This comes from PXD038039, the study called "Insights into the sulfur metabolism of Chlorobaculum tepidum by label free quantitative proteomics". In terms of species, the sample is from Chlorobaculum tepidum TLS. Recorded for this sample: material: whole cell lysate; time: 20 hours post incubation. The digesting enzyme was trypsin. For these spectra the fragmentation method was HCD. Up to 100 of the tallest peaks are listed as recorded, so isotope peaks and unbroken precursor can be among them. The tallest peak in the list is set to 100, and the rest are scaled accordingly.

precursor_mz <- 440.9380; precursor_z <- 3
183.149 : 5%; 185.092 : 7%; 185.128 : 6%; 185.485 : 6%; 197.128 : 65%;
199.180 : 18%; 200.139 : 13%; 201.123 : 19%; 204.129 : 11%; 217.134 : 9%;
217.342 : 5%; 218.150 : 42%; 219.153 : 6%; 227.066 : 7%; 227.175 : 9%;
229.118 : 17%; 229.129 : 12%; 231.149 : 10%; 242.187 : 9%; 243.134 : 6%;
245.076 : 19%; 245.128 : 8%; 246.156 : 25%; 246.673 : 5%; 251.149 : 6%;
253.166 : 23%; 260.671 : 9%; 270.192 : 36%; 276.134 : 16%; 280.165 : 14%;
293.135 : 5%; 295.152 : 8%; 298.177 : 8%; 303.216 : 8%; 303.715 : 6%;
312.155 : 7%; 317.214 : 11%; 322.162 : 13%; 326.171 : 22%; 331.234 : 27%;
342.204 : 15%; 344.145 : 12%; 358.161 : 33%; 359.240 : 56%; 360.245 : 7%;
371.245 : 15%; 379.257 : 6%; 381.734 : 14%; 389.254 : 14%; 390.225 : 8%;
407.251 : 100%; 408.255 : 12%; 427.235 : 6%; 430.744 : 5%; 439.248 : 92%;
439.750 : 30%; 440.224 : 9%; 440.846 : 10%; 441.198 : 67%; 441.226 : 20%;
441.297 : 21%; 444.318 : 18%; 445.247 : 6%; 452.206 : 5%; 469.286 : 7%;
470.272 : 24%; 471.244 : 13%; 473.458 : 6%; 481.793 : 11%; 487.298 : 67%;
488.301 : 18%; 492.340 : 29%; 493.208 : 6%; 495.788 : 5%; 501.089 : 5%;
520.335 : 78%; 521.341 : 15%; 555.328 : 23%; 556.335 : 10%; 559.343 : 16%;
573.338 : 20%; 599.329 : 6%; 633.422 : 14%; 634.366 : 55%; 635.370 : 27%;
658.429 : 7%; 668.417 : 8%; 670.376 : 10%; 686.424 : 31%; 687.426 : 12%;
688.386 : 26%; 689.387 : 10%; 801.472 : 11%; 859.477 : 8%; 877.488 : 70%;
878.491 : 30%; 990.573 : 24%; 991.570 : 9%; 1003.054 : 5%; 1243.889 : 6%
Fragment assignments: 218.150 (y2 +AK); 331.234 (y3 +L); 444.318 (y4 +L); 559.343 (y5 +D); 688.386 (y6 +E); 801.472 (y7 +L); 270.192 (b2 +IR); 407.251 (b3 +H); 204.129 (b3^2); 520.335 (b4 +L); 260.671 (b4^2); 633.422 (b5 +L); 317.214 (b5^2); 381.734 (b6^2 +E); 877.488 (b7 +D); 439.248 (b7^2); 990.573 (b8 +L); 495.788 (b8^2); 200.139 (y2-H2O); 201.123 (y2-NH3); 670.376 (y6-H2O); 253.166 (b2-NH3); 390.225 (b3-NH3); 859.477 (b7-H2O); 379.257 (a3); 492.340 (a4); 185.128 (int(LA)); 199.180 (int(LL-CO)); 227.066 (int(ED-H2O)); 227.175 (int(LL)); 229.118 (int(DL)); 243.134 (int(LE)); 245.076 (int(ED)); 251.149 (int(HL)); 342.204 (int(DLL)); 358.161 (int(LED)); 471.244 (int(LLED)); 219.153 (y2 iso1); 408.255 (b3 iso1); 439.750 (b7^2 iso1); 521.341 (b4 iso1); 689.387 (y6 iso1); 878.491 (b7 iso1); 991.570 (b8 iso1)
Assignment: IRHLLEDLLAK
Probability: 99%
PTMs: none
Chemical formula: C60H105N17O16
Mass error: -0.3 ppm
Share of listed intensity explained: 53%
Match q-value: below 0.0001
Measured neutral mass: 1319.792 Da
Probably mixed in: KLFPSIFQLAR (3+, m/z 440.60): 242.187 (b2); 246.156 (y2); 359.240 (y3); 389.254 (b3); 487.298 (y4); 573.338 (b5); 634.366 (y5); 686.424 (b6)